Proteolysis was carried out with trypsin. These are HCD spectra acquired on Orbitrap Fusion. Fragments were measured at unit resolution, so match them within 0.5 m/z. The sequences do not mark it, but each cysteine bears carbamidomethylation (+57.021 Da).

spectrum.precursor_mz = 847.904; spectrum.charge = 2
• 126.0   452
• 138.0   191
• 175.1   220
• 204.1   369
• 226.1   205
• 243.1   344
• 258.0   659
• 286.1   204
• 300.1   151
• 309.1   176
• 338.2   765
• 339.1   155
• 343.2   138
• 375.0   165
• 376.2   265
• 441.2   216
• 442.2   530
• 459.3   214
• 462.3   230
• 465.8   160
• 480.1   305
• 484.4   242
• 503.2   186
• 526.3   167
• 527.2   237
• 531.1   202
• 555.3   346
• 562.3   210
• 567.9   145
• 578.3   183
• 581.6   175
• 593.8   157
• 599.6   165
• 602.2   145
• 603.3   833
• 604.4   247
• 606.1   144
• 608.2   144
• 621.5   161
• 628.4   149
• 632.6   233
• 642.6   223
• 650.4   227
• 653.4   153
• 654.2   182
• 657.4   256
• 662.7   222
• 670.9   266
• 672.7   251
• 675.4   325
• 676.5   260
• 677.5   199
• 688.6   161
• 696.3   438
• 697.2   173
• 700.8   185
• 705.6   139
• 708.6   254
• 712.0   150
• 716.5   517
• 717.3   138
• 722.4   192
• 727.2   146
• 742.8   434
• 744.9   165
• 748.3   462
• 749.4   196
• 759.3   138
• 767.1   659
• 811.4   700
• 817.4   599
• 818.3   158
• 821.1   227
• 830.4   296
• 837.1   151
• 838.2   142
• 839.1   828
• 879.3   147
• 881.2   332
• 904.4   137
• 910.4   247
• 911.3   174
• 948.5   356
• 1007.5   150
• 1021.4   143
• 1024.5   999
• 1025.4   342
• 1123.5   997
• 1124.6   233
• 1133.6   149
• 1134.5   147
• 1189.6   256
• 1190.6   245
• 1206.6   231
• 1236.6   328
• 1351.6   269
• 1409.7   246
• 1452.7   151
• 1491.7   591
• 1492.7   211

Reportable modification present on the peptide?
Nope.

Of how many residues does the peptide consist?
15 residues in total.

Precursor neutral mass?
1693.793 Da, found by subtracting 1.00728 from the m/z and multiplying the difference by 2.

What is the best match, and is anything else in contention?
QNTDIVNVDSGVDYR (confidence 99%)

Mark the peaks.
175.1 y1, 226.1 b2-NH3, 243.1 b2, 338.2 y2, 441.2 b4-H2O, 442.2 b4-NH3, 459.3 b4, 555.3 b5-NH3, 562.3 y10²⁺, 653.4 b6-H2O, 696.3 y6, 697.2 y6 M+1, 811.4 y7, 839.1 precursor-H2O²⁺, 910.4 y8, 911.3 y8 M+1, 1024.5 y9, 1025.4 y9 M+1, 1123.5 y10, 1124.6 y10 M+1, 1236.6 y11, 1351.6 y12, 1452.7 y13

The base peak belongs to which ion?
m/z 1024.5 = y9; the last 9 residues (NVDSGVDYR), charge 1+.

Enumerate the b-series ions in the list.
b2 and b4.

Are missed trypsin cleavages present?
Zero.